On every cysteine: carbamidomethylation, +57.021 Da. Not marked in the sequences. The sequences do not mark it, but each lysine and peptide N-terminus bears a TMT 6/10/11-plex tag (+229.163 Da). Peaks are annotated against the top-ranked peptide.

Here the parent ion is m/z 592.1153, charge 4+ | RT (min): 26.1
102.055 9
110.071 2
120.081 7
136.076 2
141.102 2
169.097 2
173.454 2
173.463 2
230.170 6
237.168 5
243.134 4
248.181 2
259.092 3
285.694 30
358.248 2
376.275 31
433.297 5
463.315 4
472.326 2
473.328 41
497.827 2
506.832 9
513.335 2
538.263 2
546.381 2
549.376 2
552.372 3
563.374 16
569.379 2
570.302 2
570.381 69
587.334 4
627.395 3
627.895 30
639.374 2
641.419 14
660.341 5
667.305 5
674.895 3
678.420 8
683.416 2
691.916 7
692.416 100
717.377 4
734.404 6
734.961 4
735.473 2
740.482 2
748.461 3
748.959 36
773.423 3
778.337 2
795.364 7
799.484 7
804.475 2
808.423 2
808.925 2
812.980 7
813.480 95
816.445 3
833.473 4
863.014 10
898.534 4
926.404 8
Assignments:
y1 +K 376.28
y2 +P 473.33
y2 2+ 237.17
y3 +P 570.38
y3 2+ 285.69
y4 +A 641.42
y5 +V 740.48
b3 2+ +AGK 358.25
b5 2+ +PL 463.32
b6 2+ +S 506.83
b7 2+ +I 563.37
b8 2+ +E 627.90
b9 2+ +E 692.42
b10 2+ +I 748.96
b11 2+ +E 813.48
b12 2+ +V 863.01
b13 2+ +A 898.53
y3-H2O 552.37
b6-H2O 2+ 497.83
b9-H2O 2+ 683.42
b11-H2O 2+ 804.48
internal-AP-CO 141.10
internal-AP 169.10
internal-IE 243.13
internal-EE 259.09
Imm-E 102.06
cleaved tag 230.17
Candidates, best first: {"AGKPLSIEEIEVAPPK": "99%"}
Modified residues: only the fixed ones
Elemental formula: C100[13C]12H188N21[15N]3O30
Matched intensity: 80%
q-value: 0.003
Species: Homo sapiens
Observed mass: 2364.432 Da
Peptide ends: one end was not made by the enzyme

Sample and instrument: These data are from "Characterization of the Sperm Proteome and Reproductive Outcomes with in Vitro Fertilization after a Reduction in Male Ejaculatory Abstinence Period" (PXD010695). Sample source (organism): Homo sapiens. The proteins were cleaved with trypsin. Instrument: Orbitrap Fusion (fragmentation by HCD).